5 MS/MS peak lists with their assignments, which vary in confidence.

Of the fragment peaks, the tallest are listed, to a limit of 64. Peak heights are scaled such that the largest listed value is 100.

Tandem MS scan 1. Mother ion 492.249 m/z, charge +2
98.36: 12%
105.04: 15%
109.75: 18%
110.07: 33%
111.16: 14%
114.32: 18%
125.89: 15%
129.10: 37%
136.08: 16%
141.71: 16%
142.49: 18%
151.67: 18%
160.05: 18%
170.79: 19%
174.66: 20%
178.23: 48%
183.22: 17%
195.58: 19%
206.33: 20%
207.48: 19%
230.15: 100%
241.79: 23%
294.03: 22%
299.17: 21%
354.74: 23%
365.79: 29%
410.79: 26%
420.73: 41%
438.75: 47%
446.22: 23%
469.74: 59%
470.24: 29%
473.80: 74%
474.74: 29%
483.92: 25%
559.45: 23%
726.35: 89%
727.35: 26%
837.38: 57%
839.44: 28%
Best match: unknown

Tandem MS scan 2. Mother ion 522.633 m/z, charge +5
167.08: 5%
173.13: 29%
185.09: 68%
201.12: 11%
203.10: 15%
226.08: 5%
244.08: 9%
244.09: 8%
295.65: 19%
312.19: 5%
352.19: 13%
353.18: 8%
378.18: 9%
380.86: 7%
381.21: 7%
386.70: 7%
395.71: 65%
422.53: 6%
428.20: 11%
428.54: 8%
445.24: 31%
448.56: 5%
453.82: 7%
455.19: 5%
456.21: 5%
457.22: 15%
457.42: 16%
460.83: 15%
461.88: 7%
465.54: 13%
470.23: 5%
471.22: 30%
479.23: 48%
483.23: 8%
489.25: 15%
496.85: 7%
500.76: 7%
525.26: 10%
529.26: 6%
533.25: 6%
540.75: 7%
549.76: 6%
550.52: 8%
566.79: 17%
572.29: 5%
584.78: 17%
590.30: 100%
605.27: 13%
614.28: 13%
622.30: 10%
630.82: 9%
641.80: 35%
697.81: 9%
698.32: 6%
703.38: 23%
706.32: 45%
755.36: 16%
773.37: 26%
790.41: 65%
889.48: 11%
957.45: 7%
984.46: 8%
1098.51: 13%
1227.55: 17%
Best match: unassigned

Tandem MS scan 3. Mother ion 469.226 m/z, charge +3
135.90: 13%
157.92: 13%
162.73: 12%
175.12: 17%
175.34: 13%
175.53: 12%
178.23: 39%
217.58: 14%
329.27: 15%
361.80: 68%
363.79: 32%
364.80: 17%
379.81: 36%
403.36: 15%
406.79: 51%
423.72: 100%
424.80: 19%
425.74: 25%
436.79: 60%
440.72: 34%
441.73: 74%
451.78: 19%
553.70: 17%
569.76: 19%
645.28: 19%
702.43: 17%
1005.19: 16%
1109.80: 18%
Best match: none found

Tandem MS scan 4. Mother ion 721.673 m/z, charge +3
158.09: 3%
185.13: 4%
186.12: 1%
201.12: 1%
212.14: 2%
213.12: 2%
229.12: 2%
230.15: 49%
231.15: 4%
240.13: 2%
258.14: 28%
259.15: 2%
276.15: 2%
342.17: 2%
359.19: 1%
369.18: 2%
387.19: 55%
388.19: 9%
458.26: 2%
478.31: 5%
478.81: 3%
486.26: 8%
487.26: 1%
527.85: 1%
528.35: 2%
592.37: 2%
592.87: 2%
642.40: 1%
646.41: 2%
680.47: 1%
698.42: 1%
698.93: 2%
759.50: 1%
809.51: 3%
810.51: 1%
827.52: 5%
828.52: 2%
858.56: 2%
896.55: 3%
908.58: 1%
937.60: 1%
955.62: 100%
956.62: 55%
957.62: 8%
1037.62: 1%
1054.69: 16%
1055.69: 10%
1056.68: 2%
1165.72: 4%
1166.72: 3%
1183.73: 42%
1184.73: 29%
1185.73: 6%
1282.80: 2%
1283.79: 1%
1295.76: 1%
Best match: unassigned

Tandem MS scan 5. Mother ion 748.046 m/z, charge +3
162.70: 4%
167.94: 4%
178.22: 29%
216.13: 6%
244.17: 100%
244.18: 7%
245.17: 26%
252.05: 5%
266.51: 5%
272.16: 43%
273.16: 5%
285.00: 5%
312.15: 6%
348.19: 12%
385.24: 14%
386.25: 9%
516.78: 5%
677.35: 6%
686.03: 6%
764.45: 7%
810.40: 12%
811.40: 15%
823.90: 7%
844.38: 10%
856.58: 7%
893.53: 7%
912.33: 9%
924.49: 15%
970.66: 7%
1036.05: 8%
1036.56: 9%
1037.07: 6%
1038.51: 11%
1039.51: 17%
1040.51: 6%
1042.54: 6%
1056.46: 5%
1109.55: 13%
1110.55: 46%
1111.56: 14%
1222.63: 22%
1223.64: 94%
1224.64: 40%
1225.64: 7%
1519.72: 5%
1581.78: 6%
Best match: unassigned

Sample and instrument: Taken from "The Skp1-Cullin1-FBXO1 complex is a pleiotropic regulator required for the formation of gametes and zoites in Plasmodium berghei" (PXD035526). Taxonomy: Plasmodium berghei anka. The study examines the role of the SKP1/Cullin1/FBXO1 E3 ubiquitin ligase complex across Plasmodium berghei development. These runs are anti-HA co-immunoprecipitations of HA-tagged complex components (for example RBX1, SKP1, FBXO1, FBXL2, CDPK1) from purified gametocytes or ookinetes, compared with untagged wild-type controls, to identify interacting proteins. Expect fragment mass errors of up to 0.5 m/z.